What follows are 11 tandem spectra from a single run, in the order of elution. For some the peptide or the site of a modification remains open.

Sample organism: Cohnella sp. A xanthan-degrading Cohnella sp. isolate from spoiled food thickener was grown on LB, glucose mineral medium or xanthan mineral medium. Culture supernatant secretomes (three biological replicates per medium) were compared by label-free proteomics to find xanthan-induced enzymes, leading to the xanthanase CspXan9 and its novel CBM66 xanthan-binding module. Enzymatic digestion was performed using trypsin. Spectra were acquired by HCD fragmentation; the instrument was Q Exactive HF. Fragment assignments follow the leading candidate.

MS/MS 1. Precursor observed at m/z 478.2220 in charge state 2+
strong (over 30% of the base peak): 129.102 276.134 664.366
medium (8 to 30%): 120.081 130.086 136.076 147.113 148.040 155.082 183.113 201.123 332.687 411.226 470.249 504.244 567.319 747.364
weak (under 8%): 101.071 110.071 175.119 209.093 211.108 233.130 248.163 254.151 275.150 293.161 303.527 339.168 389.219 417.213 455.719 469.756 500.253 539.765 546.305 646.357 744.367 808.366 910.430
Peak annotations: 147.11 -> y(1), 546.31 -> y(4), 808.37 -> y(6), 129.10 -> y(1)-18, 130.09 -> y(1)-17, 744.37 -> y(6)-64, 110.07 -> Imm-H, 120.08 -> Imm-F, 136.08 -> Imm-Y
Leading candidate: FDM(ox)YHVK
Certainty: 95%
Modifications: oxidation on M3
Calculated monoisotopic mass: 954.4269 Da
Bonds covered: 3 of 6
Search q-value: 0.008
Stretches of unproven order: D2-M3, Y4-V6

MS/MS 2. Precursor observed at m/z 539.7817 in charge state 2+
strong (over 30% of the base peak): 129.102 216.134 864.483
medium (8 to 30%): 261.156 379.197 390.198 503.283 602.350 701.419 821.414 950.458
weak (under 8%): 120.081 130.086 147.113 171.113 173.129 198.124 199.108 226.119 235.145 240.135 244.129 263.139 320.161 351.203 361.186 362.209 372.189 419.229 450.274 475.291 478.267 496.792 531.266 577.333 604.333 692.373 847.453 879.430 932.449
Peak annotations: 147.11 -> y(1), 351.20 -> y(3), 692.37 -> y(7), 821.41 -> y(8), 950.46 -> y(9), 932.45 -> b(9), 129.10 -> y(1)-18, 130.09 -> y(1)-17, 240.14 -> b(2)-18, 531.27 -> parent-17(2+), 120.08 -> Imm-F
Leading candidate: KEEGGNLGFK
Certainty: 90%
Modifications: none
Calculated monoisotopic mass: 1077.5455 Da
Bonds covered: 5 of 9
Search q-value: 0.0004
Stretches of unproven order: G4-L7, G8-F9

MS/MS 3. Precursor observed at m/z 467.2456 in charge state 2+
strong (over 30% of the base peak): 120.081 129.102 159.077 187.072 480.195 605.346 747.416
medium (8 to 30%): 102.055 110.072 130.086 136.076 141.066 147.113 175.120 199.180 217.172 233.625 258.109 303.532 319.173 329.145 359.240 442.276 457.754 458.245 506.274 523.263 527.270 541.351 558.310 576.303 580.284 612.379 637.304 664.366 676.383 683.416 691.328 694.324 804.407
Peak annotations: 175.12 -> y(1), 359.24 -> y(3), 506.27 -> y(4), 605.35 -> y(5), 676.38 -> y(6), 747.42 -> y(7), 187.07 -> b(2), 258.11 -> b(3), 329.15 -> b(4), 442.28 -> y(4)-64, 612.38 -> y(6)-64, 159.08 -> a(2), 458.25 -> parent-18(2+), 102.06 -> Imm-E
Leading candidate: GEAAVM(ox)IAR
Certainty: 99%
Modifications: oxidation on M6
Calculated monoisotopic mass: 932.4750 Da
Bonds covered: 6 of 8
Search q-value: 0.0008
Stretches of unproven order: G1-E2, I7-A8

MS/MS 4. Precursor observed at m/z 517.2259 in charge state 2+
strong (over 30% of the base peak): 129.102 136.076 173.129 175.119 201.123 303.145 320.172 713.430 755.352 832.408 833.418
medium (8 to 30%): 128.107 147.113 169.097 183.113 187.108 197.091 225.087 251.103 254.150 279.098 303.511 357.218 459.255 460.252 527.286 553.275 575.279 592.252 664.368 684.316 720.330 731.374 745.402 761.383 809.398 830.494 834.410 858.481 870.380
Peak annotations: 175.12 -> y(1), 553.28 -> y(4), 684.32 -> y(5), 755.35 -> y(6), 870.38 -> y(7), 279.10 -> b(2), 251.10 -> a(2), 136.08 -> Imm-Y
Leading candidate: YDAMTYNR
Certainty: 99%
Modifications: none
Calculated monoisotopic mass: 1032.4335 Da
Bonds covered: 5 of 7
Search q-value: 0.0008
Stretches of unproven order: T5-N7

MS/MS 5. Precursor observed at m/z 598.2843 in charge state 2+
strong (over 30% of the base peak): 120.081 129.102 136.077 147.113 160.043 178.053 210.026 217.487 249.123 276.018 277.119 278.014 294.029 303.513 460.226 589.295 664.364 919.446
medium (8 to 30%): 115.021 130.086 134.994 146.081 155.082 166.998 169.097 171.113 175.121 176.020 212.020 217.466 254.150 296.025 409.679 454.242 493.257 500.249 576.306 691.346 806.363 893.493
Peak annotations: 147.11 -> y(1), 576.31 -> y(5), 806.36 -> y(7), 919.45 -> y(8), 460.23 -> y(8)(2+), 277.12 -> b(2), 129.10 -> y(1)-18, 130.09 -> y(1)-17, 249.12 -> a(2), 120.08 -> Imm-F
Leading candidate: FELDDGTDRK
Certainty: 99%
Modifications: none
Calculated monoisotopic mass: 1194.5517 Da
Bonds covered: 4 of 9
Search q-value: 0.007
Stretches of unproven order: F1-E2, G6-R9

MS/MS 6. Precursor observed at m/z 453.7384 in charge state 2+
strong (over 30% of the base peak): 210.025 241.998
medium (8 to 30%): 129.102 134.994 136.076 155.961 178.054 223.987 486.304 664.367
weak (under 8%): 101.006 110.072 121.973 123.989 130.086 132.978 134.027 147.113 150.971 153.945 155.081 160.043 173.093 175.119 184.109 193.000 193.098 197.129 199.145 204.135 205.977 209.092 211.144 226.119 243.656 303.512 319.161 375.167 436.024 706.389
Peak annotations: 175.12 -> y(1), 486.30 -> y(4), 243.66 -> y(4)(2+), 706.39 -> y(6), 173.09 -> a(2), 136.08 -> Imm-Y
Leading candidate: EAGYPTIR
Certainty: 90%
Modifications: none
Calculated monoisotopic mass: 905.4607 Da
Bonds covered: 3 of 7
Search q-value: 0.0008
Stretches of unproven order: E1-A2, G3-Y4, P5-I7

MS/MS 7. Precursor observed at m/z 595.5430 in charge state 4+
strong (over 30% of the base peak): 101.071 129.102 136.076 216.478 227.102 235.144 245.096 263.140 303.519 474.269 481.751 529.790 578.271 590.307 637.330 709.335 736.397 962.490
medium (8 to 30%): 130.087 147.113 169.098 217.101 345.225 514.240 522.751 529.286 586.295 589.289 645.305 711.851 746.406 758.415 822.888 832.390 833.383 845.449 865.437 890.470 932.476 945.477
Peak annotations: 345.23 -> y(3), 474.27 -> y(4), 637.33 -> y(5), 736.40 -> y(6), 865.44 -> y(7), 962.49 -> y(8), 481.75 -> y(8)(2+), 263.14 -> b(2), 645.31 -> b(12)(2+), 709.34 -> b(13)(2+), 945.48 -> y(8)-17, 235.14 -> a(2), 227.10 -> int(PE), 101.07 -> Imm-Q, 136.08 -> Imm-Y
Leading candidate: VYAGAEHPHQAQQPEVYELRG
Certainty: 90%
Modifications: none
Calculated monoisotopic mass: 2378.1404 Da
Bonds covered: 8 of 20
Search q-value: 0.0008
Stretches of unproven order: V1-Y2, A3-Q12, L19-G21

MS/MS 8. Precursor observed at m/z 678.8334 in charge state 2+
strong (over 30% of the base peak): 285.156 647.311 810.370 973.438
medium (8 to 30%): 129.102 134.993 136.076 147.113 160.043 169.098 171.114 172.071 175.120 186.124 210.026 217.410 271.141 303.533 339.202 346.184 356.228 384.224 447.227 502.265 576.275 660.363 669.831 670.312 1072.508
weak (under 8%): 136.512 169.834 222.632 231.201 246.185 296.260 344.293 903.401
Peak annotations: 175.12 -> y(1), 346.18 -> y(4), 447.23 -> y(5), 576.28 -> y(6), 647.31 -> y(7), 810.37 -> y(8), 973.44 -> y(9), 1072.51 -> y(10), 171.11 -> b(2), 285.16 -> b(3), 384.22 -> b(4), 356.23 -> a(4), 669.83 -> parent-18(2+), 670.31 -> parent-17(2+), 172.07 -> int(GN), 271.14 -> int(GNV), 136.08 -> Imm-Y
Leading candidate: LGNVYYAETGGGR
Certainty: 99%
Modifications: none
Calculated monoisotopic mass: 1355.6470 Da
Bonds covered: 9 of 12
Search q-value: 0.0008
Stretches of unproven order: L1-G2

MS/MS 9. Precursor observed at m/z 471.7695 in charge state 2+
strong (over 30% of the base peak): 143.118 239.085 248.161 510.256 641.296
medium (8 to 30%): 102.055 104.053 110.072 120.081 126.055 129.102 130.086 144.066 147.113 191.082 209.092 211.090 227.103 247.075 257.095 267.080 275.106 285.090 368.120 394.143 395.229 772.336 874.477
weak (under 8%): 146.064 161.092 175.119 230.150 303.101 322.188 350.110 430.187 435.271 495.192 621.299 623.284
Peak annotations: 147.11 -> y(1), 129.10 -> y(1)-18, 130.09 -> y(1)-17, 161.09 -> a(2), 120.08 -> Imm-F
Leading candidate: TSAFIYLK
Certainty: 60%

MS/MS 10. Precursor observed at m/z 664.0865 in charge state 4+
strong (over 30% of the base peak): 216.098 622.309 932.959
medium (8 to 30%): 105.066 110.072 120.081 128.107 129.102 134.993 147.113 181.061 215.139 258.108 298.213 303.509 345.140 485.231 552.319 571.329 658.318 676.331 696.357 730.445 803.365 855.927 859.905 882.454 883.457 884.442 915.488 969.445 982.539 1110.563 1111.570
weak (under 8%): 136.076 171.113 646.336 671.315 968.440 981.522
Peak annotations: 147.11 -> y(1), 552.32 -> y(9)(2+), 855.93 -> y(14)(2+), 884.44 -> y(15)(2+), 932.96 -> y(16)(2+), 622.31 -> y(16)(3+), 676.33 -> b(7), 129.10 -> y(1)-18, 658.32 -> b(7)-18, 171.11 -> int(IG), 215.14 -> int(TI), 258.11 -> int(GEA), 110.07 -> Imm-H, 120.08 -> Imm-F
Leading candidate: FGEATIGLPGGC(cam)NFEPRPIDQHIK
Certainty: 90%
Modifications: carbamidomethylation on C12
Calculated monoisotopic mass: 2652.3119 Da
Bonds covered: 6 of 23
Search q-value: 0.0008
Stretches of unproven order: F1-G7, G11-E15, P16-I23

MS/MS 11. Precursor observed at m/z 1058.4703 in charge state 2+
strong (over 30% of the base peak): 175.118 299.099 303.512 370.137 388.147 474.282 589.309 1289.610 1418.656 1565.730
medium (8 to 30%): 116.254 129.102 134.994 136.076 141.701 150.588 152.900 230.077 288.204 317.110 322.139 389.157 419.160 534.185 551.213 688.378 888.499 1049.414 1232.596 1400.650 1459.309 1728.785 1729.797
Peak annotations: 175.12 -> y(1), 288.20 -> y(2), 474.28 -> y(3), 589.31 -> y(4), 688.38 -> y(5), 888.50 -> y(7), 1232.60 -> y(10), 1289.61 -> y(11), 1418.66 -> y(12), 1565.73 -> y(13), 1728.79 -> y(14), 230.08 -> b(2), 317.11 -> b(3), 388.15 -> b(4), 551.21 -> b(5), 1400.65 -> y(12)-18, 299.10 -> b(3)-18, 370.14 -> b(4)-18, 534.19 -> b(5)-17, 322.14 -> int(SAY), 136.08 -> Imm-Y, 1729.80 -> y(14)+i
Leading candidate: DNSAYFEGNDDSLVDWLR
Certainty: 99%
Modifications: none
Calculated monoisotopic mass: 2114.9181 Da
Bonds covered: 13 of 17
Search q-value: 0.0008
Stretches of unproven order: D1-N2, N9-D11, S12-L13